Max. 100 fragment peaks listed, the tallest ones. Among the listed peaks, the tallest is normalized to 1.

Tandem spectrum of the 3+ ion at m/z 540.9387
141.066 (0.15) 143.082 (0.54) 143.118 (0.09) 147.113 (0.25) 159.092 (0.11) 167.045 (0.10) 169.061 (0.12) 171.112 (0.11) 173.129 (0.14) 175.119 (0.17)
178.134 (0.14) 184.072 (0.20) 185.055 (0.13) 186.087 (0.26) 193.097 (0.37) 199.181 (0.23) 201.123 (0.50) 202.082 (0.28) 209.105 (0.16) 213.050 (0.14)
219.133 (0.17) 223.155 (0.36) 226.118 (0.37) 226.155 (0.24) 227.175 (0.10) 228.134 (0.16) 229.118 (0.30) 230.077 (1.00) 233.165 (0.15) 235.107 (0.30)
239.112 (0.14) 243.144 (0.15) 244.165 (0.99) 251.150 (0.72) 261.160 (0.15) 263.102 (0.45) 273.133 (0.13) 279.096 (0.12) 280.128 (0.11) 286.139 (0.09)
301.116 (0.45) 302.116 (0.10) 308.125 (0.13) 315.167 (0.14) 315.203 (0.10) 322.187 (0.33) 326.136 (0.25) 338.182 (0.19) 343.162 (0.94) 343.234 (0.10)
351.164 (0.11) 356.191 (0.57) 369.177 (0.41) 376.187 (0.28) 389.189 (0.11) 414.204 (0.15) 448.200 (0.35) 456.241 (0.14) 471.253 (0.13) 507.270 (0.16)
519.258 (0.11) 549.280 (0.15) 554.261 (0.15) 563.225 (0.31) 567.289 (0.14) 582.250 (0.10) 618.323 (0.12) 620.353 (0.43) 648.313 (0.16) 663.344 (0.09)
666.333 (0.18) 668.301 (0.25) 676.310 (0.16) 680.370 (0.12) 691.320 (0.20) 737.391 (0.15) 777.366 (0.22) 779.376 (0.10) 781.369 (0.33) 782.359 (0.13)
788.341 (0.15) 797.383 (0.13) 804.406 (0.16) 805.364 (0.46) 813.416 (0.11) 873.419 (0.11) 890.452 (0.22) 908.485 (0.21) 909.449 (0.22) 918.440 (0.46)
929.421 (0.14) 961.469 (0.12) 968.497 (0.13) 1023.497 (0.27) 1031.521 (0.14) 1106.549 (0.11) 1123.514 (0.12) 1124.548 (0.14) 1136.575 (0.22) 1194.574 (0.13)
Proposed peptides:
* AANDLLNKDFYHLS	good, 90%
Chemical formula: C73H109N19O23
Theoretical neutral mass: 1619.7944 Da
Explained intensity: 14%
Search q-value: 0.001
Source protein: Mitochondrial outer membrane protein porin (MMYC01_203159, A0A175VWW7)
Species: Madurella mycetomatis
Neutral mass: 1619.794 Da
Termini: one end was not made by the enzyme
What each peak is: y2 = 219.133, y3 = 356.191, y4 = 519.258, y5 = 666.333, y7 = 909.449, y8 = 1023.497, y9 = 1136.575, b2 = 143.082, y2-H2O = 201.123, y3-H2O = 338.182, y5-H2O = 648.313, b3-H2O = 239.112

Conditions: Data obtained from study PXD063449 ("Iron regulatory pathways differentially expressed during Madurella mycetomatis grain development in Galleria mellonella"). Organism of origin: Madurella mycetomatis. Sample conditions: strain: MM55; material: mycelia; treatment: iron limitation; time: 7 days; medium: iron-deplete yeast nitrogen base with glucose and glutamine, pH 6.5; extract: SDS lysate, FASP tryptic digest. The digesting enzyme was trypsin. Recorded with HCD fragmentation (instrument: Q Exactive).